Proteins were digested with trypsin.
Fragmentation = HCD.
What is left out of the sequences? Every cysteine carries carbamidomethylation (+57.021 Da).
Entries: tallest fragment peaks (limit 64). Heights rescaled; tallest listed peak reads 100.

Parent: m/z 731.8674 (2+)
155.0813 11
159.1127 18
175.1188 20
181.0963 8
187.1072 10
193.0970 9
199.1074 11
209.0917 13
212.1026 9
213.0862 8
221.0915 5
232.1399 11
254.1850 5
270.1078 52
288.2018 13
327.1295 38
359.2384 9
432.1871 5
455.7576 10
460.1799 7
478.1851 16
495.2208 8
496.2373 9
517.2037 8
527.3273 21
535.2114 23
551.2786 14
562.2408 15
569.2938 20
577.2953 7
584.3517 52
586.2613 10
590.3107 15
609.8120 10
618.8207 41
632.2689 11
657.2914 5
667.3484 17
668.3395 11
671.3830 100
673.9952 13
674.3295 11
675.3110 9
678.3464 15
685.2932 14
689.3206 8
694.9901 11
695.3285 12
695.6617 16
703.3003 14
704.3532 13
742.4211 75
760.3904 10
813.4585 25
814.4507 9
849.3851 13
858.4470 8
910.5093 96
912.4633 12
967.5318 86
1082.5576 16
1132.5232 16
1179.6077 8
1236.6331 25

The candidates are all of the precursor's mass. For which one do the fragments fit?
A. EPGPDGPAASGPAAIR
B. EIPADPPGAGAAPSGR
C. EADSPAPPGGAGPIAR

Chosen: A (EPGPDGPAASGPAAIR).

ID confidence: 99%
Ion assignments:
671.38: y7
910.51: y10
967.53: y11
742.42: y8
270.11: int. GPD
584.35: y6
618.82: y14^2
327.13: int. GPDG
813.46: y9
1236.63: y14
535.21: b6-H2O
527.33: y5
175.12: y1
667.35: y15^2
1082.56: y12
590.31: y13^2
703.30: b8-H2O
209.09: b2-H2O
288.20: y2
155.08: int. PG
199.11: a2
632.27: b7-H2O
609.81: y14-H2O^2
455.76: y10^2
359.24: y3
213.09: int. PD
1179.61: y13